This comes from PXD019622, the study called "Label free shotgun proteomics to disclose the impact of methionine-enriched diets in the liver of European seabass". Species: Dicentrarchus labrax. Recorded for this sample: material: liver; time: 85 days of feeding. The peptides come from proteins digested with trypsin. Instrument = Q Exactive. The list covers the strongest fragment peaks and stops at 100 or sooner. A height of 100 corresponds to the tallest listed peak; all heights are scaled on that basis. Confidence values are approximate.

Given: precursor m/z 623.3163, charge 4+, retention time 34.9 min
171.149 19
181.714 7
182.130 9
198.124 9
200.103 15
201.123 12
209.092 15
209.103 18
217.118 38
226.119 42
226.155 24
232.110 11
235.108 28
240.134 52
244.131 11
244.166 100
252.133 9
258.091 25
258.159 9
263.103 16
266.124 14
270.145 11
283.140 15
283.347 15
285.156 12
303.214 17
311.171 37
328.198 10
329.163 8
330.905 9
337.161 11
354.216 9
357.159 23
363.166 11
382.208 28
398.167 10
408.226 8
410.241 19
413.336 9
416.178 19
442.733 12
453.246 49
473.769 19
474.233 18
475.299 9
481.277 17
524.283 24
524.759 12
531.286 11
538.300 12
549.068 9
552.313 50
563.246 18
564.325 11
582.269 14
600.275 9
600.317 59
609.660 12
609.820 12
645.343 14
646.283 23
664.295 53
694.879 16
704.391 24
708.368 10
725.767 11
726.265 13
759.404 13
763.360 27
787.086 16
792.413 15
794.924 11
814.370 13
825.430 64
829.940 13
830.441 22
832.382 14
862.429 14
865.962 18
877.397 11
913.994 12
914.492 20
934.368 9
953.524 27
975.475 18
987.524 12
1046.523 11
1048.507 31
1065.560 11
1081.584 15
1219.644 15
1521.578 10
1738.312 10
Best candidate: GDKDFTPAAAQVAHQKPQPC(cam)VPK
Match probability: 90%
Other contenders: none
Bond coverage: 13 of 22
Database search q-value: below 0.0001
From protein: Death-associated protein (DAP1, E6ZIF3)
Precursor neutral mass: 2489.236 Da
Order not fixed by the main ion series: G1-D4, P7-A8, A9-Q11, P17-Q18, C20-V21, P22-K23
Fragment assignments: 244.166 y2, 252.133 y4++, 600.317 y5, 825.430 y7, 953.524 y8, 1081.584 y9, 609.820 y10++, 645.343 y11++, 694.879 y12++, 829.940 y15++, 913.994 y17++, 609.660 y17+++, 416.178 b4, 563.246 b5, 664.295 b6, 832.382 b8, 226.155 y2-H2O, 283.140 b3-H2O, 398.167 b4-H2O, 646.283 b6-H2O, 814.370 b8-H2O, 240.134 internal PAA, 270.145 internal TPA, 311.171 internal PAAA, 337.161 internal AHQ, 354.216 internal QKP, 357.159 internal PC(cam)V, 538.300 internal PAAAQV, 582.269 internal PQPC(cam)V, 830.441 y15++ isotope, 914.492 y17++ isotope